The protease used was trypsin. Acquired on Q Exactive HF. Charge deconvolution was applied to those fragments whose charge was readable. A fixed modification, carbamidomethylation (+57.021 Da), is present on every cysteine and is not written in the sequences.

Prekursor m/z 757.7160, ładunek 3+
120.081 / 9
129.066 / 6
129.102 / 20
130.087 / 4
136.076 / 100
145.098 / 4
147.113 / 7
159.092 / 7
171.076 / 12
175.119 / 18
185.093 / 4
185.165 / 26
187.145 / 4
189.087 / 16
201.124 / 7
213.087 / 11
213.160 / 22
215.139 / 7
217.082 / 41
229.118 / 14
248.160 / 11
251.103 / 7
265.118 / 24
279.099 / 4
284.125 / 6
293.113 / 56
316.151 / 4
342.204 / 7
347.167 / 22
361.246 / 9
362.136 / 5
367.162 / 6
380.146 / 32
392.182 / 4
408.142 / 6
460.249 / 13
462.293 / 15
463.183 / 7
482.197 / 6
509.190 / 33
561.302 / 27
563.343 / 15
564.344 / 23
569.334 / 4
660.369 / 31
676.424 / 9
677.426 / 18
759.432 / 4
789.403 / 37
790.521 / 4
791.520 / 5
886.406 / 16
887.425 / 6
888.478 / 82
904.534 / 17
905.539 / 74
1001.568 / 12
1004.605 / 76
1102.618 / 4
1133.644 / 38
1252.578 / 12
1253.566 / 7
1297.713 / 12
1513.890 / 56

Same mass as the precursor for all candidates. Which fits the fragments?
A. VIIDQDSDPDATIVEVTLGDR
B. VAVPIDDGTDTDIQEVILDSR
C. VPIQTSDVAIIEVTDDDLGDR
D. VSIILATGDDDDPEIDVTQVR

It's A: VIIDQDSDPDATIVEVTLGDR.

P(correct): 0.99
Ions assigned: 175.119 = y1 | 347.167 = y3 | 460.249 = y4 | 561.302 = y5 | 660.369 = y6 | 789.403 = y7 | 888.478 = y8 | 1001.568 = y9 | 1102.618 = y10 | 213.160 = b2 | 569.334 = b5 | 886.406 = b8 | 1252.578 = b12-H2O | 1253.566 = b12-NH3 | 185.165 = a2 | 284.125 = int(PDA) | 342.204 = int(IID)